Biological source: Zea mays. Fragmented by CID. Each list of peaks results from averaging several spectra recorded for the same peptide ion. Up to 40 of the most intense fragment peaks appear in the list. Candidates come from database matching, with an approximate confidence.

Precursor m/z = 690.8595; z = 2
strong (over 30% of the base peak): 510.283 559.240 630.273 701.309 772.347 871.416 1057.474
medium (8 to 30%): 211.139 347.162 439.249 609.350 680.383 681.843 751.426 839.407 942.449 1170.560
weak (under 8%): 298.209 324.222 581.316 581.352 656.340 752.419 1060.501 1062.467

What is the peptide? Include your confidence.
PLLDAVAAAPDGDR 0.99

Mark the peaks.
y3 +GDR 347.162; y5 +PD 559.240; y6 +A 630.273; y7 +A 701.309; y8 +A 772.347; y9 +V 871.416; y10 +A 942.449; y11 +D 1057.474; y12 +L 1170.560; b2 +PL 211.139; b3 +L 324.222; b4 +D 439.249; b5 +A 510.283; b6 +V 609.350; b7 +A 680.383; b8 +A 751.426; a6 581.352; prec-H2O^2 681.843; b8 isotope 752.419

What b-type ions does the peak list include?
b2, b3, b4, b5, b6, b7 and b8.

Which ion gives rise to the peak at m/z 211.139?
Assignment for m/z 211.139: b2, i.e. the first 2 residues (PL), charge 1+.

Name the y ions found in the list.
y3, y5, y6, y7, y8, y9, y10, y11 and y12.